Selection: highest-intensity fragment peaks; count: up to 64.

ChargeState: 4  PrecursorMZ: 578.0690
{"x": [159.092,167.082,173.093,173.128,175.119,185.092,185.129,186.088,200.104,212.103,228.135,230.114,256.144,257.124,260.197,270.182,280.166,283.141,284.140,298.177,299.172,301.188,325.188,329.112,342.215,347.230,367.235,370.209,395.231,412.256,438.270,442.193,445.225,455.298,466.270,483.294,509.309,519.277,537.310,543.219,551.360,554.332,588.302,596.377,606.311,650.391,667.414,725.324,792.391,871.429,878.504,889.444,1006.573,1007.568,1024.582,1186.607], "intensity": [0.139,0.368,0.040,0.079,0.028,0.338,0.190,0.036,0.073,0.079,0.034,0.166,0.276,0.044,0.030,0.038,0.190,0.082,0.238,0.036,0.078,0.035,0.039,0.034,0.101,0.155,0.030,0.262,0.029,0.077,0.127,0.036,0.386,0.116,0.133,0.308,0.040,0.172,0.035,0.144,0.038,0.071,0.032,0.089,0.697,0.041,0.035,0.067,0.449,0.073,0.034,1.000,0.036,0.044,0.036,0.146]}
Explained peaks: 260.20 -> y2 | 347.23 -> y3 | 519.28 -> y5 | 606.31 -> y6 | 792.39 -> y7 | 889.44 -> y8 | 445.23 -> y8²⁺ | 1186.61 -> y11 | 185.13 -> b2 | 370.21 -> b4 | 483.29 -> b5 | 596.38 -> b6 | 667.41 -> b7 | 1024.58 -> b11 | 588.30 -> y6-H2O | 871.43 -> y8-H2O | 466.27 -> b5-NH3 | 650.39 -> b7-NH3 | 878.50 -> b9-H2O | 1006.57 -> b11-H2O | 342.22 -> a4 | 455.30 -> a5 | 167.08 -> internal PS-H2O | 173.09 -> internal TA | 185.09 -> internal PS | 186.09 -> internal AN | 200.10 -> internal AQ | 212.10 -> internal QT-H2O | 228.14 -> internal NI | 230.11 -> internal QT | 256.14 -> internal PW-CO | 257.12 -> internal AAN | 280.17 -> internal PSI-H2O | 284.14 -> internal PW | 298.18 -> internal PSI | 299.17 -> internal ANI | 325.19 -> internal AGVP | 395.23 -> internal PSIP | 412.26 -> internal ANIL | 543.22 -> internal PWSGD | 159.09 -> immonium W
Sequences that fit:
1) IAANILAQTAGVPSIPWSGDSLK 0.99
Modified residues: none
Elemental formula: C104H169N27O32
Error: +1.8 ppm
Intensity explained: 90%
Bonds covered: 13 of 22
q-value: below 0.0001
Residues whose order the peaks leave open: I1-A2, A3-N4, Q8-G11, P13-I15, G19-D20, L22-K23

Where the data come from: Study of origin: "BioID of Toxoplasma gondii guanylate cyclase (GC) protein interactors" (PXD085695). Species: Toxoplasma gondii RH. Tachyzoites grown in HFF with 160 µM biotin for 18 h, lysed in RIPA; streptavidin magnetic bead capture, stringent washes, on-bead trypsin digestion; nanoLC-MS/MS on CSH C18 (2 h gradient), Q Exactive HF. Sample conditions: strain: RH; material: tachyzoites (purified from human foreskin fibroblasts); treatment: biotin 160 µM; time: 18 h; medium: D10 medium on human foreskin fibroblasts; extract: streptavidin pull-down of biotinylated proteins, on-bead trypsin digest. The proteins had been digested by trypsin.